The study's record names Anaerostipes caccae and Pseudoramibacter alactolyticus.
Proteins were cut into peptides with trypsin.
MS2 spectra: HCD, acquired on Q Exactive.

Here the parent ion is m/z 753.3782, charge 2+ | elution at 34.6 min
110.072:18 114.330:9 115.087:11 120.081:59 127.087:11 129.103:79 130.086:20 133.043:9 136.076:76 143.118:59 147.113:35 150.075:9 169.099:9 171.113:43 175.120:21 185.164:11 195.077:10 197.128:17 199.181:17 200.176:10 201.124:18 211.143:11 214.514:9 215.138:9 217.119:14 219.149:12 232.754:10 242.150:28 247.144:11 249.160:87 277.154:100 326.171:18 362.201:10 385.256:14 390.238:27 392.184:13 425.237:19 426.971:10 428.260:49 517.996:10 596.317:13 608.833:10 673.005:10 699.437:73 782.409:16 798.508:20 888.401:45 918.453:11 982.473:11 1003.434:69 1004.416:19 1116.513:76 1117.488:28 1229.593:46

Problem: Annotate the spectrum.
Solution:
ion	m/z
y1 +R	175.120
y4 +GPV	428.260
y8	888.401
y9 +D	1003.434
y10 +L	1116.513
y11 +I	1229.593
b2 +IY	277.154
b3 +I	390.238
b10-18	1117.488
a2	249.160
int PV	197.128
imm. C(cam)	133.043
imm. Y	136.076

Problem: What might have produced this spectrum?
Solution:
#1 IYILDGC(cam)QDGPVR (near certain)